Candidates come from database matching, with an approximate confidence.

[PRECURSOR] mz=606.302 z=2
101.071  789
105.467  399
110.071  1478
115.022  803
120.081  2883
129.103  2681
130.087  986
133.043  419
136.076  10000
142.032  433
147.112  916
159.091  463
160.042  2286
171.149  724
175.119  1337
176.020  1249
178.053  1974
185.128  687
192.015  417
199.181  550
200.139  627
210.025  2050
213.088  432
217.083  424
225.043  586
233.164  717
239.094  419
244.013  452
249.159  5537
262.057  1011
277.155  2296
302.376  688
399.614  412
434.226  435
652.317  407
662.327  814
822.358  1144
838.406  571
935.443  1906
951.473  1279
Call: YLLC[Carbamidomethyl]LDDTAK, 0.99
Intensity explained: 52%; Bond coverage: 5 of 9; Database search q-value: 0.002; Observed mass: 1210.589 Da; Residues whose order the peaks leave open: Y1-L2, L5-D6, D7-A9
Assigned peaks: 147.112 (y(1)), 434.226 (y(4)), 662.327 (y(6)), 822.358 (y(7)), 935.443 (y(8)), 277.155 (b(2)), 129.103 (y(1)-H2O), 130.087 (y(1)-NH3), 200.139 (y(2)-H2O), 249.159 (a(2)), 133.043 (immonium C(cam)), 136.076 (immonium Y)

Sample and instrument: Enzyme used for proteolysis: trypsin. Measured on Orbitrap Fusion. These are deconvoluted peaks, so an ion of higher charge, the precursor included, can appear at its 1+ m/z.